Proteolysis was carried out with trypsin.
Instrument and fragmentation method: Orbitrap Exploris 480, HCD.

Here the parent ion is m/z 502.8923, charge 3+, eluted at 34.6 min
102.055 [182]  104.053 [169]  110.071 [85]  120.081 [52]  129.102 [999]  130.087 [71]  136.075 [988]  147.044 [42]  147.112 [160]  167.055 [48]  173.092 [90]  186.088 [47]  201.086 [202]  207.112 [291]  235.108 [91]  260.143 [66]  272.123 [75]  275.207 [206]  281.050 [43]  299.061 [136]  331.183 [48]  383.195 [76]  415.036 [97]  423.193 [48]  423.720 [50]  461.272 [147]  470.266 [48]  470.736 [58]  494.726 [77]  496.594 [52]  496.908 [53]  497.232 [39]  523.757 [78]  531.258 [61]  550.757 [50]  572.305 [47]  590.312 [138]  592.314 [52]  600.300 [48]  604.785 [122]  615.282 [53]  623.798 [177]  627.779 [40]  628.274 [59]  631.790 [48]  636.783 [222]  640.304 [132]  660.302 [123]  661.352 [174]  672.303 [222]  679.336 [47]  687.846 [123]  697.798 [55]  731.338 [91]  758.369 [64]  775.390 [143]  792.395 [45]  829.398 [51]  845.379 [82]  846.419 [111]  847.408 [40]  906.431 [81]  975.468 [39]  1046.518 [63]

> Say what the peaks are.
147.112 [y1+], 592.314 [y5+], 792.395 [y7+], 906.431 [y8+], 550.757 [y10++], 636.783 [y12++], 672.303 [y13++], 235.108 [b2+], 129.102 [y1-H2O+], 130.087 [y1-NH3+], 604.785 [y12-CH4SO++], 627.779 [y12-H2O++], 628.274 [y12-NH3++], 640.304 [y13-CH4SO++], 207.112 [a2+], 272.123 [internal-AEA], 102.055 [E immonium], 104.053 [M immonium], 110.071 [H immonium], 136.075 [Y immonium]

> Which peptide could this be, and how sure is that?
YAGDGHNAEANM[+15.9949]LK (confidence 0.99)

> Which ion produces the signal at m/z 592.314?
At m/z 592.314 the ion is y5+, which denotes the last 5 residues (ANMLK), charge 1+.

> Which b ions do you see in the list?
b2.